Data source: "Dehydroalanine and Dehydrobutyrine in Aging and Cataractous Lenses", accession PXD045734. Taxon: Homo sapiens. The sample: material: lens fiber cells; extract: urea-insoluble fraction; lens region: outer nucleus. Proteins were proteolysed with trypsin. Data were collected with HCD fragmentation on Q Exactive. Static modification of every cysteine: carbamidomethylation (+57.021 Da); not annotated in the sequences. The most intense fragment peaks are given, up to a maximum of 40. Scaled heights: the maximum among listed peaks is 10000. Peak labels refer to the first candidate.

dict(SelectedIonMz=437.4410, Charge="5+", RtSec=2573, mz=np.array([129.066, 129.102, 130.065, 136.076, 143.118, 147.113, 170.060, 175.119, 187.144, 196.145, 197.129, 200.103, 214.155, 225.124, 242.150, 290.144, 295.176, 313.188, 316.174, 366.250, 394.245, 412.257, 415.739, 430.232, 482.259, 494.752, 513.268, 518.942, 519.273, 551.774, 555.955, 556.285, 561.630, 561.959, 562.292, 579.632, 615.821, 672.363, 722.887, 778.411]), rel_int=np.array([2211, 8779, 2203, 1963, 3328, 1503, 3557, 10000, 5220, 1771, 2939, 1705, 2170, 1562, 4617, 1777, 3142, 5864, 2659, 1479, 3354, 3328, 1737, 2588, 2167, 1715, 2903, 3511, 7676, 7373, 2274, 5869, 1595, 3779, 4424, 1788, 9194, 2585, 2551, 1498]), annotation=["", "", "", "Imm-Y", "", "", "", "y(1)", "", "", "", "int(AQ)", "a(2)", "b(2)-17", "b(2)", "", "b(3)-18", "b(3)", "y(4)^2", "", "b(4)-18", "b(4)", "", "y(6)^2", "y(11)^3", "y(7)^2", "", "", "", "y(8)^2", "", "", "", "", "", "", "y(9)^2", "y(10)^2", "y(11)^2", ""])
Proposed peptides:
1. QLAVAQQTLKNELDRYHR | 0.99
PTMs: none
Molecular formula: C94H155N31O29
Measured neutral mass: 2182.169 Da
Order not shown by the fragments: Q1-L2, A5-Q7, L13-D14, R15-H17